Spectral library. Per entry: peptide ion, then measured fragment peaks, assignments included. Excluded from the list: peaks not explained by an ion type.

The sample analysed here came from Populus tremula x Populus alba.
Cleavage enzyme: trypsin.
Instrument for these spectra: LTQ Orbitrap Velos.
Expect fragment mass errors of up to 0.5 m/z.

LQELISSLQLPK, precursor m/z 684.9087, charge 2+
(242.2, 0.15) "b2" / (244.2, 0.16) "y2" / (357.3, 0.18) "y3" / (371.2, 0.17) "b3" / (484.4, 0.27) "b4" / (485.4, 0.15) "y4"
(597.5, 0.43) "b5" / (753.5, 0.14) "b7-18" / (772.6, 1.00) "y7" / (773.6, 0.39) "y7 isotope" / (884.7, 0.10) "b8" / (885.6, 0.53) "y8"
(886.7, 0.19) "y8 isotope" / (998.8, 0.24) "y9" / (1012.6, 0.18) "b9" / (1125.8, 0.37) "b10" / (1126.9, 0.16) "b10 isotope" / (1127.8, 0.75) "y10"
(1128.8, 0.27) "y10 isotope"
Confidence: confident, 99%